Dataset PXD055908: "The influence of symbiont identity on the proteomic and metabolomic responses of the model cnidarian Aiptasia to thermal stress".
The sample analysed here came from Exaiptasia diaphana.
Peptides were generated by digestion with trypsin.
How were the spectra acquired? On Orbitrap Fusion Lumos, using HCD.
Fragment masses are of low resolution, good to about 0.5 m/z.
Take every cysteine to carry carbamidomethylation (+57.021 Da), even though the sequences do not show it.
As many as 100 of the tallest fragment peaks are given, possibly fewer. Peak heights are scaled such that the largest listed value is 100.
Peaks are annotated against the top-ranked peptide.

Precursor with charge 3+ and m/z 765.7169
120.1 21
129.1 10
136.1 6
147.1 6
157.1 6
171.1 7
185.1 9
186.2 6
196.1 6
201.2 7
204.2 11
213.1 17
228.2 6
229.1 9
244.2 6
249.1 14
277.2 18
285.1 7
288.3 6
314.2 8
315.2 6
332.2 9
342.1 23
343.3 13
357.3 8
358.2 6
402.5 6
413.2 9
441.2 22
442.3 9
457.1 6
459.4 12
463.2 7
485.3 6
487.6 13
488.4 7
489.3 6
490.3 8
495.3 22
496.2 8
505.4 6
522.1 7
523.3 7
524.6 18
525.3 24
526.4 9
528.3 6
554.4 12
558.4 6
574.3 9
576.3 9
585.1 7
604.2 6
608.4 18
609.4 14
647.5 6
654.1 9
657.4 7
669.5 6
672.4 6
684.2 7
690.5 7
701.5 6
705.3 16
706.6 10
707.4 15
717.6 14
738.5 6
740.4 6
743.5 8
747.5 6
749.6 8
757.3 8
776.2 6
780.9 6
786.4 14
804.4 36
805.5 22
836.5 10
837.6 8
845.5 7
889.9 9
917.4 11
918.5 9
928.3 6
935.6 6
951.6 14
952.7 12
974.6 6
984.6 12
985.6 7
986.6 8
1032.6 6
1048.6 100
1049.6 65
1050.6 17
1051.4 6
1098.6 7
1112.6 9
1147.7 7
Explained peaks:
1048.6,y9
1049.6,y9 iso1
804.4,b7
495.3,y4
805.5,b7 iso1
120.1,F immonium
608.4,y5
277.2,b2
705.3,b6
707.4,y6
951.6,y8
249.1,a2
917.4,b8 or y17(2+)
204.2,y2
836.5,y7
129.1,y1-H2O
332.2,y3
574.3,y10(2+)
576.3,b5
496.2,y4 iso1
314.2,y3-H2O
463.2,b4
1147.7,y10
136.1,Y immonium
147.1,y1
558.4,b5-H2O
Rank 1: FEADLEVLGSSVPDEVIYQGK [99%]
Calculated monoisotopic mass: 2294.1318 Da | Mass error: -1.3 ppm | Intensity explained: 42% | Bond coverage: 15 of 20 | Order not shown by the fragments: F1-E2, A3-D4, L8-S11